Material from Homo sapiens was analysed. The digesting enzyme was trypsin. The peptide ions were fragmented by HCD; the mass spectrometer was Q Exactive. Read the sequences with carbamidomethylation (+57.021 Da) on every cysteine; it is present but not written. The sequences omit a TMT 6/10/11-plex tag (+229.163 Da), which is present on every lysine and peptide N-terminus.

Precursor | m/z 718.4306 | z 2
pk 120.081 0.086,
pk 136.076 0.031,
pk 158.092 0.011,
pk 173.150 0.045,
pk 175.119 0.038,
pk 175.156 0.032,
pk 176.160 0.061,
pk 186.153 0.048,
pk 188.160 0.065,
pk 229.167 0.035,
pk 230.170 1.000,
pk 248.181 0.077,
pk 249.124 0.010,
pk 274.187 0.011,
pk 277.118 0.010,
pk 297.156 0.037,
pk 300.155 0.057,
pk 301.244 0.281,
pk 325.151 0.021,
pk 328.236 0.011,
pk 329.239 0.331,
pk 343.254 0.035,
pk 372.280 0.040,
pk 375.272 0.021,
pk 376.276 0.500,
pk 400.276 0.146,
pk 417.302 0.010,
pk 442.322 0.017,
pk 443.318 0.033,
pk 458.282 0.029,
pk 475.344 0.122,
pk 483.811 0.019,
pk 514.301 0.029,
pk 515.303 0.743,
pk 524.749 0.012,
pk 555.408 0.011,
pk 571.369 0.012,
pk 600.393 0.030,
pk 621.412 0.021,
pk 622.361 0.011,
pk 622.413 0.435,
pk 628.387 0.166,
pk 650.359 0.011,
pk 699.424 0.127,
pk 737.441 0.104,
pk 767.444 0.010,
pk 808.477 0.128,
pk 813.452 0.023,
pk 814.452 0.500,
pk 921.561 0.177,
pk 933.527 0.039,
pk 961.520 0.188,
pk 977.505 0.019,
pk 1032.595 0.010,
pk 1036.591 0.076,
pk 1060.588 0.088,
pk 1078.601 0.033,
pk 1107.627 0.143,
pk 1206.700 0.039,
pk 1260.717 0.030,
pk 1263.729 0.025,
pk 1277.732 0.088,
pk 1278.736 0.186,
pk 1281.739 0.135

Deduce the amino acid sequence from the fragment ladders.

The precursor sits at m/z 718.4306 with charge 2+, so the neutral mass is 1434.847 Da.

y ladder, starting at 19.018 for water plus a proton, read from the C-terminus:
y1 376.276: +357.258 = K(+229.16)
y2 475.344: +99.068 = V
y3 622.413: +147.069 = F
y4 737.441: +115.028 = D
y5 808.477: +71.036 = A
y6 921.561: +113.084 = L/I
y7 1036.591: +115.030 = D
y8 1107.627: +71.036 = A
From the last y ion up to MH+: 328.23 = V with the terminal +229.16

Series: b; read from: N-terminus; start: a proton (1.007):
b1 329.239: +328.232 = V with the terminal +229.16
b2 400.276: +71.037 = A
b3 515.303: +115.027 = D
b4 628.387: +113.084 = L/I
b5 699.424: +71.037 = A
b6 814.452: +115.028 = D
b7 961.520: +147.068 = F
b8 1060.588: +99.068 = V
Mass difference, last b ion to MH+ minus H2O: 357.26 = K(+229.16)

The spectrum matches VADLADFVK, whose calculated mass is 1434.849 Da. Caveat: nothing in these steps tells L from I.

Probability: 0.99
Peak annotations: 120.081 (immonium F) | 230.170 (cleaved tag) | 300.155 (int. ADL) | 301.244 (a1) | 329.239 (b1) | 372.280 (a2) | 376.276 (y1) | 400.276 (b2) | 475.344 (y2) | 515.303 (b3) | 600.393 (a4) | 622.413 (y3) | 628.387 (b4) | 699.424 (b5) | 737.441 (y4) | 808.477 (y5) | 814.452 (b6) | 921.561 (y6) | 933.527 (a7) | 961.520 (b7) | 1032.595 (a8) | 1036.591 (y7) | 1060.588 (b8) | 1107.627 (y8)